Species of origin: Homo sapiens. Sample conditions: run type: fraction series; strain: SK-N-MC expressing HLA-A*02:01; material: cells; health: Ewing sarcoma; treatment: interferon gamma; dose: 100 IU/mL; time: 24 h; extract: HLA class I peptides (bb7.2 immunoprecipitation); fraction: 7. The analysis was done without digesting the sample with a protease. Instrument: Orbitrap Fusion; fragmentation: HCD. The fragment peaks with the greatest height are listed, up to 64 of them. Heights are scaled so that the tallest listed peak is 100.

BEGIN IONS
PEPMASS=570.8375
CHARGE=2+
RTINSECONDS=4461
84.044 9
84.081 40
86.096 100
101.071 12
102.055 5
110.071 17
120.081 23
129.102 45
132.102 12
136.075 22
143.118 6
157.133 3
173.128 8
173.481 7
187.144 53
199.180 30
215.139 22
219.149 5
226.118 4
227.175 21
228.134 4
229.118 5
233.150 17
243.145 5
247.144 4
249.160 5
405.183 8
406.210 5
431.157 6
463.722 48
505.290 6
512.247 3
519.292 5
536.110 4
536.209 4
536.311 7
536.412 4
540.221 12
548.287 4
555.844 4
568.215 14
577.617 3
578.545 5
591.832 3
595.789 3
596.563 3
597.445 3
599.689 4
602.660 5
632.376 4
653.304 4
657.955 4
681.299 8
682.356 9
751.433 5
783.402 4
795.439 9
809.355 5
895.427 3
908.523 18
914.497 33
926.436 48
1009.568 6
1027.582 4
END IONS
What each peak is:
84.081 → imm. K-17
86.096 → imm. L/I
132.102 → y1
136.075 → imm. Y
199.180 → a2
215.139 → y2-18
227.175 → b2
233.150 → y2
406.210 → YNK internal
505.290 → b8^2
519.292 → LYNK internal
632.376 → b5
751.433 → y6
795.439 → b6
908.523 → b7
914.497 → y7
1009.568 → b8
1027.582 → y8
Matches:
1. ILYNKYITL - 0.99
Precursor error: +1.2 ppm
Intensity explained: 44%
Bonds covered: 7 of 8
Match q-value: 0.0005
Organism: Homo sapiens
Residues whose order the peaks leave open: N4-K5